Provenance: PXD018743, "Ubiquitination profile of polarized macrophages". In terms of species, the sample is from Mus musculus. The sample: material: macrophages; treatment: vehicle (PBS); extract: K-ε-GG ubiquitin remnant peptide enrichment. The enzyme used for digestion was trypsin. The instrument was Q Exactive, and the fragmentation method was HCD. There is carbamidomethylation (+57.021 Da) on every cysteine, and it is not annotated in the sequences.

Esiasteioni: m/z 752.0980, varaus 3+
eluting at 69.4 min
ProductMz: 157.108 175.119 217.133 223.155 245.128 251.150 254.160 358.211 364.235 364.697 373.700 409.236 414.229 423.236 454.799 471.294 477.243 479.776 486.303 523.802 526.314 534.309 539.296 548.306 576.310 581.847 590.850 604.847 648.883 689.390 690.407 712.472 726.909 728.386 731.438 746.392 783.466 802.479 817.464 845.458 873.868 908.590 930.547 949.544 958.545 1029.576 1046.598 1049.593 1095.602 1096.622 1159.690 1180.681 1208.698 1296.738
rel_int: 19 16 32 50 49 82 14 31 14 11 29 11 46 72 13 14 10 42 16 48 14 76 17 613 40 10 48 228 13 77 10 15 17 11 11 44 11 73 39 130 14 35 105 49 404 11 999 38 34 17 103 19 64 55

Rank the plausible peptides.
RPPPPNSVIHLPFIIVNTSR
Probability: 0.99
Alternatives: none

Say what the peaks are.
y9 (1046.598); b10++ (548.306); b9 (958.545); b11++ (604.847); b8 (845.458); a9 (930.547); y10 (1159.690); int. IH (251.150); y6 (689.390); y7 (802.479); b8++ (423.236); b11 (1208.698); y11 (1296.738); int. IH-CO (223.155); y8 (949.544); y2-NH3 (245.128); y9++ (523.802); b8-H2O++ (414.229); b7 (746.392); b9++ (479.776); y5 (576.310); a8 (817.464); y19++ (1049.593); b10 (1095.602); int. LPF (358.211); b7++ (373.700); y1-H2O (157.108); b13++ (726.909); b10-H2O++ (539.296); y1 (175.119); int. LPFI (471.294); b2 (254.160); int. IHL (364.235); y9-NH3 (1029.576); b7-H2O++ (364.697); b7-H2O (728.386); y4 (477.243)